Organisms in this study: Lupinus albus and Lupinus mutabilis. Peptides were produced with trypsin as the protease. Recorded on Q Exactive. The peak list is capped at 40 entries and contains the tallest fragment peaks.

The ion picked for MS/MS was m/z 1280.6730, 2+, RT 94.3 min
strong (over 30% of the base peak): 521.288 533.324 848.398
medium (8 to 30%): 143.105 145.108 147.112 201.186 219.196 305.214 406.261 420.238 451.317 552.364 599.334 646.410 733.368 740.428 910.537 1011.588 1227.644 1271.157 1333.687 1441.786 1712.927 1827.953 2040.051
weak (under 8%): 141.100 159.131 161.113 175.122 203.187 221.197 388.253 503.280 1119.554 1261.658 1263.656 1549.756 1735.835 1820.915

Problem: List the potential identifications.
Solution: [iTRAQ8plex]-TDPDN[Deamidated]GTITITDTGIGMTK[iTRAQ8plex]
Assignment confidence: confident
Next best: nothing close

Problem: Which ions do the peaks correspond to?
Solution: [(305.21, "whole tag"), (406.26, "b1+"), (451.32, "y1+"), (503.28, "b2-H2O+"), (521.29, "b2+"), (552.36, "y2+"), (733.37, "b4+"), (740.43, "y4+"), (848.40, "b5+"), (910.54, "y6+"), (1011.59, "y7+"), (1119.55, "b8+"), (1227.64, "y9+"), (1333.69, "b10+"), (1441.79, "y11+"), (1549.76, "b12+"), (1712.93, "y14+"), (1820.92, "b15+"), (1827.95, "y15+"), (2040.05, "y17+")]

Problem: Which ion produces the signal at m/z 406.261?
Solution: m/z 406.261 is labelled b1+, which refers to the first residue (T), charge 1+.

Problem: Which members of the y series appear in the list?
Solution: y1, y2, y4, y6, y7, y9, y11, y14, y15 and y17.

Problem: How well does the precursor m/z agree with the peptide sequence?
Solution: Using the theoretical m/z of 1280.6672, one obtains an error of +4.5 ppm.

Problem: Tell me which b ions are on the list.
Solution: b1, b2, b4, b5, b8, b10, b12 and b15.